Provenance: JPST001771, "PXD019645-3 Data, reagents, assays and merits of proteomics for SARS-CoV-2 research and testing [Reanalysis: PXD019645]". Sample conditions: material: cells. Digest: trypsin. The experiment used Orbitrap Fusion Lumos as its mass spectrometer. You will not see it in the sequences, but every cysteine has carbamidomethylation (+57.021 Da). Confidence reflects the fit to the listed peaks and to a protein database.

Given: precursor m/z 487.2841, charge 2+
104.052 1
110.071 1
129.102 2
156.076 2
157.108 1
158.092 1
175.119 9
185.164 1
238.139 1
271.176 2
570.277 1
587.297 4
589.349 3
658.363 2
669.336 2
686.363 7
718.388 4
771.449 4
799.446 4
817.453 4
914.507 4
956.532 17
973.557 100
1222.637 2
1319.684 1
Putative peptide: RVEAMVIR (99%)
PTMs: none
Chemical formula: C41H76N14O11S
Theoretical neutral mass: 972.5539 Da
Error: -0.2 ppm
Backbone bonds with an ion: 6 of 7
Ion assignments:
* 973.557 = precursor
* 175.119 = y1
* 686.363 = b6
* 817.453 = y7
* 799.446 = b7
* 587.297 = b5
* 718.388 = y6
* 771.449 = a7
* 589.349 = y5
* 669.336 = b6-NH3
* 658.363 = a6
* 271.176 = y2-NH3
* 158.092 = y1-NH3
* 157.108 = y1-H2O
* 104.052 = immonium M